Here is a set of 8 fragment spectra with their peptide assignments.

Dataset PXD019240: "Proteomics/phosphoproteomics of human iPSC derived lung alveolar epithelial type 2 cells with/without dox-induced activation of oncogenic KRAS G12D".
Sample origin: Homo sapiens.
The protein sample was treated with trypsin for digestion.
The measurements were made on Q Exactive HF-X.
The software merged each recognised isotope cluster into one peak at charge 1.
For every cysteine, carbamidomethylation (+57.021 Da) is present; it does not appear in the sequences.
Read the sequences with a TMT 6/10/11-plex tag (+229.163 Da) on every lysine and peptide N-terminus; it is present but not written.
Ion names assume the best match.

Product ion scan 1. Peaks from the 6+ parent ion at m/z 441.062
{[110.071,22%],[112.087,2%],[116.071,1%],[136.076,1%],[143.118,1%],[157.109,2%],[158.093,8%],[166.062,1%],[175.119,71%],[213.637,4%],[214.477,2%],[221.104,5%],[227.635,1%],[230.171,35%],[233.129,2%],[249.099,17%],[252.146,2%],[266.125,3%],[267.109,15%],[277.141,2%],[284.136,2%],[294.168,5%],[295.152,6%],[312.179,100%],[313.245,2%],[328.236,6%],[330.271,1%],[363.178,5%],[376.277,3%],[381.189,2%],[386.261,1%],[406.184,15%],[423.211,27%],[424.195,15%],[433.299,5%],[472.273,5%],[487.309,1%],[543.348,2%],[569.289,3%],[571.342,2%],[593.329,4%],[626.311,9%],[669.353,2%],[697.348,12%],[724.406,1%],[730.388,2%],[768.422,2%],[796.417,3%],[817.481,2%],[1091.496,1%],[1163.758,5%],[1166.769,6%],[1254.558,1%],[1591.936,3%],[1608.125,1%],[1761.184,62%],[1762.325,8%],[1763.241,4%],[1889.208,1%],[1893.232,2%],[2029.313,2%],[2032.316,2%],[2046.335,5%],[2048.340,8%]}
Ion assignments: 376.277 -> y1 +K, 433.299 -> y2 +G, 593.329 -> y3 +C, 730.388 -> y4 +H, 1091.496 -> y7 +NCS, 1254.558 -> y8 +Y, 227.635 -> b2++ +SH, 569.289 -> b3 +D, 626.311 -> b4 +G, 697.348 -> b5 +A, 796.417 -> b6 +V, 669.353 -> a5, 768.422 -> a6, 110.071 -> imm H, 136.076 -> imm Y, 230.171 -> whole tag
Peptide call: SHDGAVHKPYNCSHCGK
Confidence in the match: fairly high, 90%
PTMs: only the fixed ones; Share of listed intensity explained: 19%; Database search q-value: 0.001

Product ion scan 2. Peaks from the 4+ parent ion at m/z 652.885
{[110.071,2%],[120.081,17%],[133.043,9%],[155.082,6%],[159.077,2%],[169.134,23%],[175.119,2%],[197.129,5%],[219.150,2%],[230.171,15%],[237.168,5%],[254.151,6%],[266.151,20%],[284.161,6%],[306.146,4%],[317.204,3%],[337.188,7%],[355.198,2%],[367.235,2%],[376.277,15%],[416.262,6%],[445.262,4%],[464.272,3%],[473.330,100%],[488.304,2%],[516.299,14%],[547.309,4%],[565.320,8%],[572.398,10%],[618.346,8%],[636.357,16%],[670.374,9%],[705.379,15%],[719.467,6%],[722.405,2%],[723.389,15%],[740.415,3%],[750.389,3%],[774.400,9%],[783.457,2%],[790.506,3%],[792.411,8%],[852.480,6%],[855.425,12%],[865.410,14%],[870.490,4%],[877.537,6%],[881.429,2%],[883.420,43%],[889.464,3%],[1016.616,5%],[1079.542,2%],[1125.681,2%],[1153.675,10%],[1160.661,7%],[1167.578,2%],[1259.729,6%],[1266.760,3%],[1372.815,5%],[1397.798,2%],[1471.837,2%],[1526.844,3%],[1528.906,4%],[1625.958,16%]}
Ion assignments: 175.119 -> y1 +R, 416.262 -> y4 +LAG, 266.151 -> y5++ +D, 1160.661 -> y9, 1259.729 -> y10 +V, 1372.815 -> y11 +L, 1528.906 -> y13 +GV, 1625.958 -> y14 +P, 317.204 -> b1 +S, 445.262 -> b2 +Q, 516.299 -> b3 +A, 670.374 -> b5 +PG, 783.457 -> b6 +I, 870.490 -> b7 +S, 1153.675 -> b19++, 852.480 -> b7-H2O, 488.304 -> a3, 254.151 -> internal PGV, 355.198 -> internal PGIS, 367.235 -> internal LPGV, 230.171 -> whole tag
Peptide call: SQAPGISLPGVLVGNKTDLAGR
Confidence in the match: high, 99%
PTMs: only the fixed ones; Share of listed intensity explained: 26%; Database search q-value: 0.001

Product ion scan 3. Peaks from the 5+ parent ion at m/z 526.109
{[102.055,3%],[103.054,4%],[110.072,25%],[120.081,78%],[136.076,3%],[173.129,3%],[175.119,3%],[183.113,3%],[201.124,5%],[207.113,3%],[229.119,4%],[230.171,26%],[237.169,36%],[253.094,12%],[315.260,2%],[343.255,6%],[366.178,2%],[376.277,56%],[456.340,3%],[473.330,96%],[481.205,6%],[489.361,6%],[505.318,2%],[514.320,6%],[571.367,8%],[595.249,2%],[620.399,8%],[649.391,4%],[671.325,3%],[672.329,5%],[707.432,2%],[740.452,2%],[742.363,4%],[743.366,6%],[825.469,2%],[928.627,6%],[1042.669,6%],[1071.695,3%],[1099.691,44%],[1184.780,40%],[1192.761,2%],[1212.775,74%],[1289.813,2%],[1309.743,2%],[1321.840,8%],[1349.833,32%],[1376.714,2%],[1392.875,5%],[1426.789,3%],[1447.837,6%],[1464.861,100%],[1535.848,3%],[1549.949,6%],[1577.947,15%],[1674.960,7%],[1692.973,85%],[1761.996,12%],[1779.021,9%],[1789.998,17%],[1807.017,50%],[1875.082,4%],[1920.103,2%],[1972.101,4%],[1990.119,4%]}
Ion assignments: 376.277 -> y1 +K, 473.330 -> y2 +P, 237.169 -> y2++, 620.399 -> y3 +F, 707.432 -> y4 +S, 343.255 -> b1 +I, 456.340 -> b2 +I, 571.367 -> b3 +D, 928.627 -> b4 +K, 1042.669 -> b5 +N, 1099.691 -> b6 +G, 1212.775 -> b7 +I, 1349.833 -> b8 +H, 1464.861 -> b9 +D, 1577.947 -> b10 +L, 1692.973 -> b11 +D, 1807.017 -> b12 +N, 1920.103 -> b13 +I, 1447.837 -> b9-NH3, 1674.960 -> b11-H2O, 1789.998 -> b12-NH3, 1990.119 -> b14-NH3, 315.260 -> a1, 1071.695 -> a6, 1184.780 -> a7, 1321.840 -> a8, 1549.949 -> a10, 1779.021 -> a12, 173.129 -> internal IS-CO, 183.113 -> internal IS-H2O, 201.124 -> internal IS, 229.119 -> internal ID, 253.094 -> internal HD, 366.178 -> internal IHD, 481.205 -> internal HDLD, 110.072 -> imm H, 120.081 -> imm F, 230.171 -> whole tag
Peptide call: IIDKNGIHDLDNISFPK
Confidence in the match: high, 99%
PTMs: only the fixed ones; Share of listed intensity explained: 90%; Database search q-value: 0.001

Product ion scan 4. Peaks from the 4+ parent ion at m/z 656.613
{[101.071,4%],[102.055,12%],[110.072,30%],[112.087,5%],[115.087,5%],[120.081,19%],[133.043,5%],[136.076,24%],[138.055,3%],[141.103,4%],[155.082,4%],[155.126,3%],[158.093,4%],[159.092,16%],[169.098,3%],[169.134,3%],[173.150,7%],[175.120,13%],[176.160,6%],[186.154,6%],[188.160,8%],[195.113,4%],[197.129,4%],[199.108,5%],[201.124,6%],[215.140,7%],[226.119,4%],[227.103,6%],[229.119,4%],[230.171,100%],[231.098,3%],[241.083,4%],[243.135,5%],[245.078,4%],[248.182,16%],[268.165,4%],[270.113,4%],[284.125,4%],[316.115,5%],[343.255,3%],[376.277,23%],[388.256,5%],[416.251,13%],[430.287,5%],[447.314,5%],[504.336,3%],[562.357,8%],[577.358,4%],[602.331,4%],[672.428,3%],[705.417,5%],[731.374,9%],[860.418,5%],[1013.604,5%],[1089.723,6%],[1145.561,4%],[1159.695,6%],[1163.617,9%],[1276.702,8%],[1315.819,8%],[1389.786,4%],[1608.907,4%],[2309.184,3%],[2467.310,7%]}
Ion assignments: 376.277 -> y1 +K, 562.357 -> y2 +W, 1089.723 -> y5 +GIK, 1315.819 -> y7 +PE, 416.251 -> b1 +W, 602.331 -> b2 +W, 731.374 -> b3 +E, 860.418 -> b4 +E, 1145.561 -> b6 +ER, 388.256 -> a1, 284.125 -> internal PEG, 102.055 -> imm E, 112.087 -> imm R-NH3, 136.076 -> imm Y, 159.092 -> imm W, 230.171 -> whole tag
Peptide call: WWEEERYPEGIKWK
Confidence in the match: high, 99%
PTMs: only the fixed ones; Share of listed intensity explained: 46%; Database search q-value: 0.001

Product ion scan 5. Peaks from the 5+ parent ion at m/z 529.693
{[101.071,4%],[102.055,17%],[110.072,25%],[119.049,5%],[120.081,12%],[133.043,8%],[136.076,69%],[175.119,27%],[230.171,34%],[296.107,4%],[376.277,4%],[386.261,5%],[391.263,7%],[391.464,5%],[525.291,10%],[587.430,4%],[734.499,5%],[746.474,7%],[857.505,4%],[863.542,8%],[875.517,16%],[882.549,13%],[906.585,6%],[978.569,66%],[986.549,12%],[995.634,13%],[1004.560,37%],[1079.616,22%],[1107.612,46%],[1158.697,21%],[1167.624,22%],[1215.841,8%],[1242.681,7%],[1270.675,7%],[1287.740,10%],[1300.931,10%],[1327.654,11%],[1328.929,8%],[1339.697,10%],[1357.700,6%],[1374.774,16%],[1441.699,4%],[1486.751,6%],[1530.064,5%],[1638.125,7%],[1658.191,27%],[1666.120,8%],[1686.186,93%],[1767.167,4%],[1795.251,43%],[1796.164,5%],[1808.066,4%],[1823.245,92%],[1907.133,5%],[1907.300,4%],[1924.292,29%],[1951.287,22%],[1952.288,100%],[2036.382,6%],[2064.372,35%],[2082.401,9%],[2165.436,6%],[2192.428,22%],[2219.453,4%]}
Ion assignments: 175.119 -> y1 +R, 525.291 -> y4 +HNV, 882.549 -> y5 +K, 995.634 -> y6 +L, 1158.697 -> y7 +Y, 1287.740 -> y8 +E, 1374.774 -> y9 +S, 587.430 -> b1 +K, 734.499 -> b2 +F, 863.542 -> b3 +E, 978.569 -> b4 +D, 1107.612 -> b5 +E, 1270.675 -> b6 +Y, 1357.700 -> b7 +S, 1486.751 -> b8 +E, 1339.697 -> b7-H2O, 1079.616 -> a5, 1242.681 -> a6, 102.055 -> imm E, 110.072 -> imm H, 120.081 -> imm F, 136.076 -> imm Y, 230.171 -> whole tag
Peptide call: KFEDEYSEYLKHNVR
Confidence in the match: high, 99%
PTMs: only the fixed ones; Share of listed intensity explained: 39%; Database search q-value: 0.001

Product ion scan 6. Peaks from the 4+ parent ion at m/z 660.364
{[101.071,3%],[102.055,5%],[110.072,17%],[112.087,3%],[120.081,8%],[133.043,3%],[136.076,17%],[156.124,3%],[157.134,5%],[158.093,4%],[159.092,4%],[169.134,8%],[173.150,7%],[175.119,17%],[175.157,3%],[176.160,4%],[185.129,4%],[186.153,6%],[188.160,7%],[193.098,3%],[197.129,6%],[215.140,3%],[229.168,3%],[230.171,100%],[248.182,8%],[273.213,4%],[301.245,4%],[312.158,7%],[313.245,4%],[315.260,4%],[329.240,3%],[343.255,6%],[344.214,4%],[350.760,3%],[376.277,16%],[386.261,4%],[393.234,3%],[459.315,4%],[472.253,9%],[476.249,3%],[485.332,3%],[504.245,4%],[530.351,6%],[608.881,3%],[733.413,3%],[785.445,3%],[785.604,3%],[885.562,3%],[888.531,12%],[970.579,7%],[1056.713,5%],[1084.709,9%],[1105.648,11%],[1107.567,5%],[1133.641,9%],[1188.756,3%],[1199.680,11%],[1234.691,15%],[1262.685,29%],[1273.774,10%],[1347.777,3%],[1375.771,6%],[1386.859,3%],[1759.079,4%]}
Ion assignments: 175.119 -> y1 +R, 393.234 -> b1 +Y, 970.579 -> b4 +KYG, 1133.641 -> b5 +Y, 1262.685 -> b6 +E, 1375.771 -> b7 +I, 158.093 -> y1-NH3, 888.531 -> y5-CH4SO, 1199.680 -> y8-CH4SO, 885.562 -> a3, 1105.648 -> a5, 1234.691 -> a6, 1347.777 -> a7, 102.055 -> imm E, 112.087 -> imm R-NH3, 133.043 -> imm C(cam), 136.076 -> imm Y, 230.171 -> whole tag
Peptide call: YKYGYEIPVDM[Oxidation]LCKR
Confidence in the match: fairly high, 90%
PTMs: oxidation on M11; Share of listed intensity explained: 52%; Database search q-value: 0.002

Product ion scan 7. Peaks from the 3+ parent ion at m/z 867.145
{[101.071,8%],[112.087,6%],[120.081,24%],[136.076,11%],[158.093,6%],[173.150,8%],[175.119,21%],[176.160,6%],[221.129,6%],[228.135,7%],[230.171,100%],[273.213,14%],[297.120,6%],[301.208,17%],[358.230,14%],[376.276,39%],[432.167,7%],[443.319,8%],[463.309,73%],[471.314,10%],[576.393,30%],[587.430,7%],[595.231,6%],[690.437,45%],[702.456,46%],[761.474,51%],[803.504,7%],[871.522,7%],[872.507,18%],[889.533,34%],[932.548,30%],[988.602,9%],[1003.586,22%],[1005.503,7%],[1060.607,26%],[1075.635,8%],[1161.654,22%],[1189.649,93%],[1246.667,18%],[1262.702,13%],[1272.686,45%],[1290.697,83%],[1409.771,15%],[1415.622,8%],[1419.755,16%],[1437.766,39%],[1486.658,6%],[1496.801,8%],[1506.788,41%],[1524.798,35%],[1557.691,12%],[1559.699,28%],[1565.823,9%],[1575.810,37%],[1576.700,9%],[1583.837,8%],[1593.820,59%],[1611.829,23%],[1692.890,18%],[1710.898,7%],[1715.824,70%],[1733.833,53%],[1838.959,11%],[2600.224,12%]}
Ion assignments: 376.276 -> y1 +K, 463.309 -> y2 +S, 576.393 -> y3 +L, 690.437 -> y4 +N, 761.474 -> y5 +A, 889.533 -> y6 +Q, 988.602 -> y7 +V, 1075.635 -> y8 +S, 587.430 -> b1 +K, 702.456 -> b2 +D, 803.504 -> b3 +T, 932.548 -> b4 +E, 1003.586 -> b5 +A, 1060.607 -> b6 +G, 1189.649 -> b7 +E, 1290.697 -> b8 +T, 1437.766 -> b9 +F, 1524.798 -> b10 +S, 1611.829 -> b11 +S, 1710.898 -> b12 +V, 1838.959 -> b13 +Q, 871.522 -> y6-H2O, 872.507 -> y6-NH3, 1272.686 -> b8-H2O, 1419.755 -> b9-H2O, 1506.788 -> b10-H2O, 1593.820 -> b11-H2O, 1692.890 -> b12-H2O, 1161.654 -> a7, 1262.702 -> a8, 1409.771 -> a9, 1496.801 -> a10, 1583.837 -> a11, 228.135 -> internal VQ, 101.071 -> imm Q, 120.081 -> imm F, 230.171 -> whole tag
Peptide call: KDTEAGETFSSVQANLSK
Confidence in the match: high, 99%
PTMs: only the fixed ones; Share of listed intensity explained: 73%; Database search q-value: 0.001

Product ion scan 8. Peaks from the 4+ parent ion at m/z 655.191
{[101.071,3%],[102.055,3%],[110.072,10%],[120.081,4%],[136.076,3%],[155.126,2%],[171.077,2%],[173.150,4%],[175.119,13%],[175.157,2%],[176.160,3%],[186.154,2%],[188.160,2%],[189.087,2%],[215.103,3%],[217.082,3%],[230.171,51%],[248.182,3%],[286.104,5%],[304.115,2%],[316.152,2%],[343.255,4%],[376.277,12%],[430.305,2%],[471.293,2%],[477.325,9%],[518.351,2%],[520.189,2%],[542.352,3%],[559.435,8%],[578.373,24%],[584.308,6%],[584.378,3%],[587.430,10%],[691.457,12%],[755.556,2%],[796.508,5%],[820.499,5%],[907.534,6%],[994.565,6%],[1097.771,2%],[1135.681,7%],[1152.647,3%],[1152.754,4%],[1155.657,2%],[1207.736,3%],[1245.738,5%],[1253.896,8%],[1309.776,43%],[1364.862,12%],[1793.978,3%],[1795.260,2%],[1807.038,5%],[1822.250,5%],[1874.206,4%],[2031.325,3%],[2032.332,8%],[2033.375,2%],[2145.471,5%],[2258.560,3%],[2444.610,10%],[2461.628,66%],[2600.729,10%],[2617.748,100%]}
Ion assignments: 175.119 -> y1 +R, 796.508 -> y7, 1364.862 -> y10 +PNK, 2031.325 -> y14, 587.430 -> b1 +K, 1253.896 -> b5, 1822.250 -> b8 +PNK, 2145.471 -> b11 +PLI, 2258.560 -> b12 +L, 559.435 -> a1, 755.556 -> a3, 2617.748 -> precursor, 230.171 -> whole tag, 2032.332 -> y14 isotope
Peptide call: KPVLKPNKPLILANR
Confidence in the match: fairly high, 90%
PTMs: only the fixed ones; Share of listed intensity explained: 42%; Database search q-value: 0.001